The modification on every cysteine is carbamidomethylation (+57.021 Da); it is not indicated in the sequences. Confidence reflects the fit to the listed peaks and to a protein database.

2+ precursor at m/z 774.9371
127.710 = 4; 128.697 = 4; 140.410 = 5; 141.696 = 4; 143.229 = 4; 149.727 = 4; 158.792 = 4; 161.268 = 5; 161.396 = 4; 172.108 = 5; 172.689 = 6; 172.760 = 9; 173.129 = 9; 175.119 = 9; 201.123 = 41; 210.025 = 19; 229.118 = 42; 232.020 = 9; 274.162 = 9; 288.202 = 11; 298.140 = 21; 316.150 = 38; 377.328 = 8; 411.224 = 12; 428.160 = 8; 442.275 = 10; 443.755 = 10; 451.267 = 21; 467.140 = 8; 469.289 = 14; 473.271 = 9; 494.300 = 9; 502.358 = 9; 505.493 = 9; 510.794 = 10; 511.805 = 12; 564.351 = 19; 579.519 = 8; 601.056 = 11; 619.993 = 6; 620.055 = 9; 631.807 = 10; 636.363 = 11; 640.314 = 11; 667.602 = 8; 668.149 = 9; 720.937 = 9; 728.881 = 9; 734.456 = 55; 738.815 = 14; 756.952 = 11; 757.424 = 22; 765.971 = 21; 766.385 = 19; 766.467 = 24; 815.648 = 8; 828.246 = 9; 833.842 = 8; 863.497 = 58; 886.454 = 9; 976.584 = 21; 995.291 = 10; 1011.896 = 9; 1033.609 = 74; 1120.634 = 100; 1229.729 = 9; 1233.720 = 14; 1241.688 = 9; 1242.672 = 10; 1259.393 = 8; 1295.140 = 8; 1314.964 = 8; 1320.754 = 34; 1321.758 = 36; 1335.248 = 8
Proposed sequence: VESLSGLEGILYLR
How sure: 99%
Elemental formula: C70H117N17O22 | Monoisotopic mass: 1547.8559 Da | Intensity explained: 53% | From protein: DNA-directed RNA polymerase subunit alpha (rpoA, Q3ZZP6) | Location: 85-98 | Protein's organism: Dehalococcoides mccartyi | Stretches of unproven order: V1-E2, G9-I10
Labelled peaks: y1+ 175.12; a2+ 201.12; b2+ 229.12; y2+ 288.20; b3-H2O+ 298.14; b3+ 316.15; b4-H2O+ 411.22; y3+ 451.27; y4+ 564.35; y6+ 734.46; y7+ 863.50; y8+ 976.58; y9+ 1033.61; y10+ 1120.63; y11+ 1233.72; y12+ 1320.75; y12+ M+1 1321.76

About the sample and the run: Organism(s): Dehalococcoides mccartyi CBDB1. The study examines how the proteome and the lysine acetylome of the organohalide-respiring bacterium Dehalococcoides mccartyi strain CBDB1 change across growth phases when it grows on 1,2,3-trichlorobenzene. Triplicate cultures were harvested in exponential and stationary phase. A second experiment also covered the inoculum and a control culture without electron acceptor, alongside transcript quantification of reductive dehalogenase genes. Sample conditions: strain: CBDB1; material: cells; medium: carbonate-buffered synthetic medium with acetate, hydrogen and 1,2,3-trichlorobenzene. Digest: trypsin.